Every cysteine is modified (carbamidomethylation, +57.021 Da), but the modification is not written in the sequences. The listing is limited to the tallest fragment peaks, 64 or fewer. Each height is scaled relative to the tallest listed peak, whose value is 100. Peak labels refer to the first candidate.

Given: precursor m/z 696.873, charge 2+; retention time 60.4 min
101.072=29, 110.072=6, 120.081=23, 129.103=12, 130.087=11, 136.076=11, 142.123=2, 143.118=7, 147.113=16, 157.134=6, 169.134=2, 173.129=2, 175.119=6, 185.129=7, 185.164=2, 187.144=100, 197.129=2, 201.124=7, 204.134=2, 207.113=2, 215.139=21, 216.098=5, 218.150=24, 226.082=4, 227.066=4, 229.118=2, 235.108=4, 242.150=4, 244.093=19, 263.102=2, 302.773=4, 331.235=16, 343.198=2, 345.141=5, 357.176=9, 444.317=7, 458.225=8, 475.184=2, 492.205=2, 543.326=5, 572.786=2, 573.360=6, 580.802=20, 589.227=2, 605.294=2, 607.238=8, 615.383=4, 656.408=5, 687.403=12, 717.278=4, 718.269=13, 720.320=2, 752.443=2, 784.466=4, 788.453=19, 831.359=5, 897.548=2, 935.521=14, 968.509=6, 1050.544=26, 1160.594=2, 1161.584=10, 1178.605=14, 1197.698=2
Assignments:
mz,ion
147.113,y1 +K
218.150,y2 +A
331.235,y3 +I
444.317,y4 +I
573.360,y5 +E
687.403,y6 +N
788.453,y7 +T
935.521,y8 +F
1050.544,y9 +D
1178.605,y10 +Q
215.139,b2 +TL
343.198,b3 +Q
458.225,b4 +D
605.294,b5 +F
129.103,y1-18
130.087,y1-17
201.124,y2-17
1160.594,y10-18
1161.584,y10-17
580.802,y10-18(2+)
197.129,b2-18
187.144,a2
157.134,internal IA-28
185.129,internal IA
216.098,internal TN
235.108,internal DF-28
242.150,internal LQ
244.093,internal QD
263.102,internal DF
345.141,internal TNE
357.176,internal LQD
492.205,internal QDFT
101.072,immonium Q
120.081,immonium F
Best hit: TLQDFTNEIIAK, probability 0.99
PTMs: none
Share of listed intensity explained: 78%

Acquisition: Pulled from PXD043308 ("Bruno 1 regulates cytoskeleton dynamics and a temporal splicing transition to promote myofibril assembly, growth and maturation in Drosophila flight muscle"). The material is from Drosophila melanogaster. The sample: material: flight muscle. The peptides come from proteins digested with trypsin. Acquisition: HCD on Q Exactive HF.